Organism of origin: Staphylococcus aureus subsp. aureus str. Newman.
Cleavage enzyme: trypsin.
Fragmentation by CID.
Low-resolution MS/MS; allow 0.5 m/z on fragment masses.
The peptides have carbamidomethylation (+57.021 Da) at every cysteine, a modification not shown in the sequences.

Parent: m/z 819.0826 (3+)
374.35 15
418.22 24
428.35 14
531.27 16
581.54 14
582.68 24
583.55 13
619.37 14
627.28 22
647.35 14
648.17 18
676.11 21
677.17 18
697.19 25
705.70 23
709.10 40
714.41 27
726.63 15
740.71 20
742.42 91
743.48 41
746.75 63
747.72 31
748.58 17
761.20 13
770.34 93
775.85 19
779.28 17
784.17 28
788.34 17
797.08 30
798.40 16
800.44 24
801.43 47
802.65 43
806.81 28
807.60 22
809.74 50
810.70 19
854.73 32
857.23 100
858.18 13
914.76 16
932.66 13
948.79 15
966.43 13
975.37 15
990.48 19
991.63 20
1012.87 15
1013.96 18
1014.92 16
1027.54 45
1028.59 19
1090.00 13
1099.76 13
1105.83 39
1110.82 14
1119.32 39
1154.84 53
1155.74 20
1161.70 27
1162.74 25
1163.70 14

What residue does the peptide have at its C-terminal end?
Residue: lysine (K).

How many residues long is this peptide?
21 residues.

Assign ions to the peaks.
mz,ion
428.35,y4
374.35,y6^2
975.37,y8
1161.70,y10
581.54,y10^2
714.41,y12^2
779.28,y13^2
627.28,b5
798.40,b7
854.73,b15^2
709.10,b18^3
1119.32,b19^2
746.75,b19^3
1154.84,b20^2

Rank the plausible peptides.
{"RLVEENGTEHEGELDRYPLAK": "99%"}

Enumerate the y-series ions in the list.
y4, y6, y8, y10, y12 and y13.